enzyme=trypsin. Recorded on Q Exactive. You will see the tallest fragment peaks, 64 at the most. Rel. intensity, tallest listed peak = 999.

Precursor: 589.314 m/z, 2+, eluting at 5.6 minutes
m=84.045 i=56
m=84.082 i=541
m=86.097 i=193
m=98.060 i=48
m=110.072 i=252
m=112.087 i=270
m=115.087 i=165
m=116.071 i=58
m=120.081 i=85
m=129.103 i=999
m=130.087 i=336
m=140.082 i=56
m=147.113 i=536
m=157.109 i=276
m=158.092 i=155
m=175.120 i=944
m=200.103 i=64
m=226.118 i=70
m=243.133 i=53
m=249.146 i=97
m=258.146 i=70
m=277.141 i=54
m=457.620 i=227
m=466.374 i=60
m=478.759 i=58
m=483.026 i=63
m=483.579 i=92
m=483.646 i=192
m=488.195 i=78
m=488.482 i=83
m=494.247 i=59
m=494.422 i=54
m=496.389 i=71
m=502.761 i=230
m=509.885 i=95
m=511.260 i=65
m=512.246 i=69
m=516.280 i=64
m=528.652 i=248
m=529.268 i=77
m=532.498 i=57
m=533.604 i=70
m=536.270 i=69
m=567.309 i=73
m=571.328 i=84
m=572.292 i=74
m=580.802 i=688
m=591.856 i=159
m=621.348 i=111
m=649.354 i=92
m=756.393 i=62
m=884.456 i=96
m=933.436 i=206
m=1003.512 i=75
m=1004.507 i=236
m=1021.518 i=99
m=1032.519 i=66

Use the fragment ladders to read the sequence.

A neutral mass of 1176.613 Da follows from the precursor at m/z 589.314 with charge 2+.

y series, C-terminal residue first, counted from water plus a proton (19.018):
y1 175.120: +156.102 = R
y 529.268: +354.148 = a stretch of undetermined residues
y 756.393: +227.125 = a gap that could be A + R, or L/I + N, or Q + V
y 884.456: +128.063 = Q
y 1021.518: +137.062 = H
Between the last y ion and the whole peptide (MH+): 156.10 = R

For the b series, read from the N-terminus and start from a proton (1.007):
b 536.270: +535.263 = a stretch of undetermined residues
b 649.354: +113.084 = L/I
b 1003.512: +354.158 = a stretch of undetermined residues
From the final b ion to the full peptide (MH+, water subtracted): 156.10 = R

Between the cleavages of b 536.270 and y 756.393, by the precursor mass: 114.04 = N

What the steps support is RHQNL{354.158}R; they leave the rest open. L = Leu or Ile.

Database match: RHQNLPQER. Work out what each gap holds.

PQE accounts for the 354.158 gap (calc. 354.154).
Whole peptide: calculated 1176.611 Da, measured 1176.613.

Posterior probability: 0.99
Matched peaks: 84.045 Imm-E-H2O; 86.097 Imm-L/I; 110.072 Imm-H; 112.087 Imm-R-NH3; 157.109 y_1-H2O; 158.092 y_1-NH3; 175.120 y_1; 277.141 b_2-NH3; 511.260 y_8++; 512.246 y_4-NH3; 529.268 y_4; 536.270 b_4; 580.802 parent-NH3++; 649.354 b_5; 756.393 y_6; 884.456 y_7; 1003.512 b_8; 1004.507 y_8-NH3; 1021.518 y_8